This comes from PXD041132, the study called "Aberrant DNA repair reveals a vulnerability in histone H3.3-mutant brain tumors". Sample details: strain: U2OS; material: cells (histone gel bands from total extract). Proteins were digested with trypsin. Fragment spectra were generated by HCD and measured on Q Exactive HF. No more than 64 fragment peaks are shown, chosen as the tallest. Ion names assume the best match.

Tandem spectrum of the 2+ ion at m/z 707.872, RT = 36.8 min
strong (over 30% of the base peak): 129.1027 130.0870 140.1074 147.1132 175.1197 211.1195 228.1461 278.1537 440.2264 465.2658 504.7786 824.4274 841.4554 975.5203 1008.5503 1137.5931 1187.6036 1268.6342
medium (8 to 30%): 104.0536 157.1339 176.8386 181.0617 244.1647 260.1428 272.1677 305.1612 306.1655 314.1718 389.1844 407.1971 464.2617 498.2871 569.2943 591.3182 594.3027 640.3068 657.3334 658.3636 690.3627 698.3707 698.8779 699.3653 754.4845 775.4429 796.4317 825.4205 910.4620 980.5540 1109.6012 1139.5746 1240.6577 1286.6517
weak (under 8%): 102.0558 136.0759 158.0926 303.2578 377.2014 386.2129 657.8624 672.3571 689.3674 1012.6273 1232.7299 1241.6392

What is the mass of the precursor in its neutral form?
Using (m/z − 1.00728) × 2, the mass is 1413.729 Da.

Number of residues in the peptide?
Residues: 11.

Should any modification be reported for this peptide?
The answer is yes: propionylation on K7 and propionylation on K8.

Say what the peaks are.
y1+ at 147.1132 | y2+ at 278.1537 | y3+ at 407.1971 | y4+ at 591.3182 | y5+ at 775.4429 | y7+ at 975.5203 | y9+ at 1187.6036 | y9++ at 594.3027 | y10++ at 672.3571 | b2+ at 228.1461 | b4+ at 440.2264 | b6+ at 640.3068 | b7+ at 824.4274 | b8+ at 1008.5503 | b8++ at 504.7786 | b9+ at 1137.5931 | b9++ at 569.2943 | b10+ at 1268.6342 | y1-H2O+ at 129.1027 | y1-NH3+ at 130.0870 | y2-H2O+ at 260.1428 | y3-H2O+ at 389.1844 | b2-NH3+ at 211.1195 | a7+ at 796.4317 | a8+ at 980.5540 | a9+ at 1109.6012 | prec-NH3++ at 699.3653 | internal EK(prop) at 314.1718 | imm(E) at 102.0558 | imm(M) at 104.0536

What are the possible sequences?
ARPDAEK(prop)K(prop)EMK
Confidence: very likely

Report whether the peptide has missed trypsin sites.
None.

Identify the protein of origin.
Actin-related protein 2/3 complex subunit 2 (ARPC2, O15144), residues 280 to 290.

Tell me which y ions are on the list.
y1, y2, y3, y4, y5, y7, y9 and y10.

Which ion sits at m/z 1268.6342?
m/z 1268.6342 is assigned as b10+, that is, the first 10 residues (ARPDAEKKEM), charge 1+.